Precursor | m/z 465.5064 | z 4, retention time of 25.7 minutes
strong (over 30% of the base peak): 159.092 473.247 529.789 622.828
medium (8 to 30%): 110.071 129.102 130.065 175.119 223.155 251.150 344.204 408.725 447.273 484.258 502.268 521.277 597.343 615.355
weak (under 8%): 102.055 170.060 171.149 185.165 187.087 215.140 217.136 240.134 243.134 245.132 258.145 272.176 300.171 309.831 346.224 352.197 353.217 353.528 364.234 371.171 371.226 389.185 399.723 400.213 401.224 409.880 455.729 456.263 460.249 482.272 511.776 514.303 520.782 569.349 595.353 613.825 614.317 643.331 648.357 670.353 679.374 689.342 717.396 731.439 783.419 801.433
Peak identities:
m/z 102.055: a1
m/z 159.092: imm(W)
m/z 175.119: y1
m/z 215.140: int(LE-CO)
m/z 217.136: int(MI-CO)
m/z 240.134: b2-H2O
m/z 243.134: int(LE)
m/z 245.132: int(MI)
m/z 258.145: b2
m/z 272.176: int(LW-CO)
m/z 300.171: int(LW)
m/z 344.204: y6++
m/z 353.528: y9+++
m/z 371.171: b3-H2O
m/z 389.185: b3
m/z 399.723: y7-H2O++
m/z 400.213: y7-NH3++
m/z 401.224: b6++
m/z 408.725: y7++
m/z 473.247: y8++
m/z 484.258: b4-H2O
m/z 502.268: b4
m/z 520.782: y9-H2O++
m/z 521.277: y9-NH3++
m/z 529.789: y9++
m/z 597.343: b5-H2O
m/z 613.825: y10-H2O++
m/z 614.317: y10-NH3++
m/z 615.355: b5
m/z 622.828: y10++
m/z 679.374: y11++
m/z 783.419: b6-H2O
m/z 801.433: b6
Likeliest peptide: EKMILWLEENGKGRR [near certain, 99%]
Modified residues: none | Formula: C81H135N25O23S | Error: +4.4 ppm | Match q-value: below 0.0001 | Protein match: Leucine--tRNA ligase (leuS, B2UM29) | Protein's organism: Akkermansia muciniphila | Observed mass: 1857.996 Da

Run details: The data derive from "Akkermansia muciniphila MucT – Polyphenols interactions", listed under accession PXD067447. Organism(s): Akkermansia muciniphila ATCC BAA-835. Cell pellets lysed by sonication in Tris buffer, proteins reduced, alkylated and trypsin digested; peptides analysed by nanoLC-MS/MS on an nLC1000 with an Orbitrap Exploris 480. Experimental condition: strain: MucT (ATCC BAA-835); material: cells; medium: basal medium; treatment: vehicle control; time: 12 h. Enzyme: trypsin. MS instrument: Orbitrap Exploris 480 | fragmentation: HCD.